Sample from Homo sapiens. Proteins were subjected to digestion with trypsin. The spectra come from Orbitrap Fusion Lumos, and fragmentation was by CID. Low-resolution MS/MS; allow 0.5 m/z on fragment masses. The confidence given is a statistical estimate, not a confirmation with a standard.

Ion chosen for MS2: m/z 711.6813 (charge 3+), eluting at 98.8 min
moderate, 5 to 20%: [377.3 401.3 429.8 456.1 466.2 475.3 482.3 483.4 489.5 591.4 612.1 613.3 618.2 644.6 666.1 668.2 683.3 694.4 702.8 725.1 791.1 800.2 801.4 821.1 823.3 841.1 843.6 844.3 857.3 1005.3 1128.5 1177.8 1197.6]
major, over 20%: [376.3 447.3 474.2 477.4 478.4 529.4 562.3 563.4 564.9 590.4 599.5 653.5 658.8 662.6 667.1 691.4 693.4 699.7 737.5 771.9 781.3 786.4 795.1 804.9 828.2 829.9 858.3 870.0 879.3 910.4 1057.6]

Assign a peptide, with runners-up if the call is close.
#1 [TMT6plex]-GYAFIEFAS[Phospho]FEDAK[TMT6plex]	99%

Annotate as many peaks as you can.
* 879.3 = b13(2+)
* 376.3 = y1
* 599.5 = b9-H3PO4(2+)
* 562.3 = y3
* 564.9 = b8(2+)
* 691.4 = y4
* 737.5 = b11-H3PO4(2+)
* 786.4 = b11(2+)
* 910.4 = b6
* 795.1 = b12-H3PO4(2+)
* 447.3 = y2
* 529.4 = b7(2+)
* 563.4 = y3 isotope
* 1057.6 = b7
* 1197.6 = b9-H3PO4
* 377.3 = y1 isotope
* 1128.5 = b8

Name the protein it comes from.
Nucleolin (NCL, P19338), residues 524 to 537.

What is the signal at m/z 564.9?
mz=564.9; ion=b8(2+); description=the first 8 residues (GYAFIEFA), charge 2+

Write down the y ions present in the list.
y1, y2, y3 and y4.